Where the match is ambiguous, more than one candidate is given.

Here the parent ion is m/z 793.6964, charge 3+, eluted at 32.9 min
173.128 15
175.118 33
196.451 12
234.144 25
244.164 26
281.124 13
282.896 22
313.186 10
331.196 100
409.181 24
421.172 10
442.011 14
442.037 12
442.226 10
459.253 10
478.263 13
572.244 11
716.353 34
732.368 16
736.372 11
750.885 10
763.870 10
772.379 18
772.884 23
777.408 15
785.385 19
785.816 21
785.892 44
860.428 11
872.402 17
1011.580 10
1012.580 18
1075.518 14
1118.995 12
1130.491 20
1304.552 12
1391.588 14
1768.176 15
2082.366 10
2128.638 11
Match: AASEERLDEESSSQQC[Carbamidomethyl]LQPSK
Estimated confidence: firm, 99%
Other contenders: none
Mods: carbamidomethylation on C16
Elemental formula: C94H155N29O41S
Monoisotopic mass: 2378.0656 Da
Backbone bonds with an ion: 10 of 20
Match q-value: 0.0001
Species: Sparus aurata
Neutral mass: 2378.067 Da
Stretches of unproven order: S3-D8, C16-L17, S20-K21
Fragment ions: 234.144 y2, 313.186 y3-H2O, 331.196 y3, 442.226 y4-NH3, 459.253 y4, 732.368 y6, 860.428 y7, 872.402 b8, 1075.518 y9, 1118.995 y19²⁺, 1130.491 b10, 1304.552 b12, 1391.588 b13

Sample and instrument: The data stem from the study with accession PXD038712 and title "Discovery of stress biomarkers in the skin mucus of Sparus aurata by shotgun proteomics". The sample was obtained from Sparus aurata. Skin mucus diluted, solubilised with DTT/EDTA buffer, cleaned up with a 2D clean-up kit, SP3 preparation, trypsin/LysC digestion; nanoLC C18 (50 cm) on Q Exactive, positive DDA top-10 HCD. Protease used: trypsin. The mass spectrometer used for acquisition was Q Exactive.